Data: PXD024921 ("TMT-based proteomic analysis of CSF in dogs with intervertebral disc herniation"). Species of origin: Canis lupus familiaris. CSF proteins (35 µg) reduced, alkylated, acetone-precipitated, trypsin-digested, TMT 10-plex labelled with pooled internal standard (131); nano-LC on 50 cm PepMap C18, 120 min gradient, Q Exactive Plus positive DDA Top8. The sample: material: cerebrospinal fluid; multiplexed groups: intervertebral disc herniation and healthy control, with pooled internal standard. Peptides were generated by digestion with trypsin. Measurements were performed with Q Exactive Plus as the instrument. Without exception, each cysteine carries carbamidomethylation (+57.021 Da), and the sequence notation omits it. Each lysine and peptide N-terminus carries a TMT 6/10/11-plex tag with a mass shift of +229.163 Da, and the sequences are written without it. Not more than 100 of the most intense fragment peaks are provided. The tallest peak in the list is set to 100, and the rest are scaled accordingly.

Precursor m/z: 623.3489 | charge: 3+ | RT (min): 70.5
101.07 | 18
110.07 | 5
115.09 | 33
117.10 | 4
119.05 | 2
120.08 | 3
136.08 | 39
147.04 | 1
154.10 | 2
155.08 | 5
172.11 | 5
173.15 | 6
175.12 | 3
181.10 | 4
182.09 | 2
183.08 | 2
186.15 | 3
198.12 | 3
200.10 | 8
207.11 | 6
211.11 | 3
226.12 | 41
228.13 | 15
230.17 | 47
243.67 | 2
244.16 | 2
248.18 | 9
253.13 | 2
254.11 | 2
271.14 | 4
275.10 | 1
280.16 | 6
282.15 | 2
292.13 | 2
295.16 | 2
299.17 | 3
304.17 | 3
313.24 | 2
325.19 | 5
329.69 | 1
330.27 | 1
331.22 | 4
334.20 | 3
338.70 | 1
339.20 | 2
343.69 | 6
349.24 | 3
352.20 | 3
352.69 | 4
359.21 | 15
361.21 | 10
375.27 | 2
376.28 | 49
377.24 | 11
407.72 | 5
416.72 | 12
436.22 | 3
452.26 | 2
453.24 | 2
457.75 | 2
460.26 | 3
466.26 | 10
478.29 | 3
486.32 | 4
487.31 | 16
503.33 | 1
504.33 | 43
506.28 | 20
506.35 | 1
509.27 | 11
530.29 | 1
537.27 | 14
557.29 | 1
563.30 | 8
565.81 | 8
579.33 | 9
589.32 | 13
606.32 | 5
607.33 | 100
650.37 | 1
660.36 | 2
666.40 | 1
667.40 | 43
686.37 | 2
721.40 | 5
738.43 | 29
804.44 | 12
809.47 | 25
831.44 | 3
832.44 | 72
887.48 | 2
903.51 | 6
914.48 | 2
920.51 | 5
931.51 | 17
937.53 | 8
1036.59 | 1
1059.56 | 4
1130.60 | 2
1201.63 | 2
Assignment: EFTPQVQAAYQK (99%)
Modifications: only the fixed ones; Theoretical neutral mass: 1867.0245 Da; Mass error: +0.2 ppm; Intensity explained: 74%; Backbone bonds with an ion: 10 of 11; Residues whose order the peaks leave open: P4-Q5
Peak assignments:
376.28: y1 +K
504.33: y2 +Q
667.40: y3 +Y
334.20: y3²⁺
738.43: y4 +A
809.47: y5 +A
937.53: y6 +Q
1036.59: y7 +V
359.21: b1 +E
506.28: b2 +F
607.33: b3 +T
832.44: b5 +PQ
931.51: b6 +V
1059.56: b7 +Q
1130.60: b8 +A
1201.63: b9 +A
486.32: y2-H2O
487.31: y2-NH3
244.16: y2-NH3²⁺
650.37: y3-NH3
721.40: y4-NH3
361.21: y4-NH3²⁺
920.51: y6-NH3
589.32: b3-H2O
686.37: b4-H2O
914.48: b6-NH3
331.22: a1
478.29: a2
579.33: a3
804.44: a5
172.11: int(QA-CO)
198.12: int(PQ-CO)
200.10: int(QA)
226.12: int(PQ)
228.13: int(QV)
271.14: int(QAA)
292.13: int(YQ)
299.17: int(VQA)
325.19: int(PQV)
453.24: int(PQVQ)
101.07: Imm-Q
120.08: Imm-F
136.08: Imm-Y
230.17: intact tag